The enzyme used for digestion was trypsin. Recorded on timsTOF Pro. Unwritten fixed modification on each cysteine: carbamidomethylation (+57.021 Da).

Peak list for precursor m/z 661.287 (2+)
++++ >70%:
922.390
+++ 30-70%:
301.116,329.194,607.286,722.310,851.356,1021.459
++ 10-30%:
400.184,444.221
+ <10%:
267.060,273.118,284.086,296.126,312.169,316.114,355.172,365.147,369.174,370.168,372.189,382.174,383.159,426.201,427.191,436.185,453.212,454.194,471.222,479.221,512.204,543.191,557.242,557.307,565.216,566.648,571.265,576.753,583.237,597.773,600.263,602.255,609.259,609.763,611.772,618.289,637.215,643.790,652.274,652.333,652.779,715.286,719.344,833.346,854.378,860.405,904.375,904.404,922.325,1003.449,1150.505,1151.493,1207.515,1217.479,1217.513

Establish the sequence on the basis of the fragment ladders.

A precursor at m/z 661.287 with charge 2+ means a neutral mass of 1320.559 Da.

The y-ion series, read from the C-terminus, with a start of 19.018 (water plus a proton):
y ion 329.194: +310.176 = an unread stretch
y ion 444.221: +115.027 = a mass that would fit D
y ion 607.286: +163.065 = Y
y ion 722.310: +115.024 = D
y ion 851.356: +129.046 = E
y ion 922.390: +71.034 = A
y ion 1021.459: +99.069 = V
y ion 1150.505: +129.046 = E
y ion 1207.515: +57.010 = G
Last y ion to whole peptide (MH+): 114.05 = N

b ions, from the N-terminus, starting at a proton (1.007):
b ion 301.116: +300.109 = maybe H + Y, or N + W; order not shown
b ion 400.184: +99.068 = V
b ion 471.222: +71.038 = A
b ion 600.263: +129.041 = E
b ion 715.286: +115.023 = D

Putting the steps together: NGEVAEDY[115.027 Da][310.176 Da]. This is not a full sequence.

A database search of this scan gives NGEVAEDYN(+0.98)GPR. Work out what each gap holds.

N(+0.98) accounts for the 115.027 gap (calc. 115.027).
GPR accounts for the 310.176 gap (calc. 310.175).
The whole peptide comes to 1320.558 Da, against 1320.559 measured.

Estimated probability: 0.99
Ion assignments: 273.118 is a3; 284.086 is b3-NH3; 301.116 is b3; 312.169 is y3-NH3; 316.114 is int(AED); 329.194 is y3; 372.189 is a4; 382.174 is b4-H2O; 383.159 is b4-NH3; 400.184 is b4; 427.191 is y4-NH3; 444.221 is y4; 453.212 is b5-H2O; 454.194 is b5-NH3; 471.222 is b5; 583.237 is b6-NH3; 600.263 is b6; 607.286 is y5; 652.779 is precursor-NH3 2+; 715.286 is b7; 722.310 is y6; 833.346 is y7-H2O; 851.356 is y7; 904.375 is y8-H2O; 922.390 is y8; 1003.449 is y9-H2O; 1021.459 is y9; 1150.505 is y10; 1207.515 is y11